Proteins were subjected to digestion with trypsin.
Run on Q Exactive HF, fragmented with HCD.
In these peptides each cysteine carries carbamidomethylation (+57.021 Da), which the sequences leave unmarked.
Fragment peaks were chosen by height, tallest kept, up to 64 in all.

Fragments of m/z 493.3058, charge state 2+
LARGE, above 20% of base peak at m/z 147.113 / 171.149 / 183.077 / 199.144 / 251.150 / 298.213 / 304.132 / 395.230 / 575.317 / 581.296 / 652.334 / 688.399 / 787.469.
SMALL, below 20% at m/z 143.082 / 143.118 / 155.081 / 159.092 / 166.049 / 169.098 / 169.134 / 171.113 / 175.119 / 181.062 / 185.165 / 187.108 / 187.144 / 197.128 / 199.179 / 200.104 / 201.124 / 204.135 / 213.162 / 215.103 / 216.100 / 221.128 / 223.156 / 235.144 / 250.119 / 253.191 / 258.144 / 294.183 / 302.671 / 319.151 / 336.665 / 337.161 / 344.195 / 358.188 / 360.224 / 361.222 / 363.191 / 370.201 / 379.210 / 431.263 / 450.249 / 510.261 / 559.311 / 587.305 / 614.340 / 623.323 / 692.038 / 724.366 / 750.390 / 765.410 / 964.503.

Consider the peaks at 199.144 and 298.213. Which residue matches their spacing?
The gap amounts to 99.069; the matching residue is valine (V) at residue mass 99.068.

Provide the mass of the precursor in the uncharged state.
Using (m/z − 1.00728) × 2, the mass is 984.597 Da.

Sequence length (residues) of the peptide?
Residues: 11.

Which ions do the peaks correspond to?
147.113 [y1 +K] | 204.135 [y2 +G] | 360.224 [y4 +GV] | 431.263 [y5 +A] | 575.317 [y7 +GS] | 688.399 [y8 +L] | 787.469 [y9 +V] | 199.144 [b2 +VV] | 298.213 [b3 +V] | 187.108 [y2-NH3] | 171.149 [a2] | 143.118 [int. LG-CO] | 171.113 [int. LG] | 185.165 [int. VL-CO] | 213.162 [int. VL] | 216.100 [int. GSA] | 258.144 [int. LGS]

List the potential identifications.
* VVVLGSAGVGK - 99%
Probably co-isolated: AQHLHQLAADTFK, 3+, precursor 493.93. Ions: 200.104 [b2] | 294.183 [y2] | 337.161 [b3] | 395.230 [y3] | 450.249 [b4] | 510.261 [y4] | 581.296 [y5] | 587.305 [b5] | 652.334 [y6]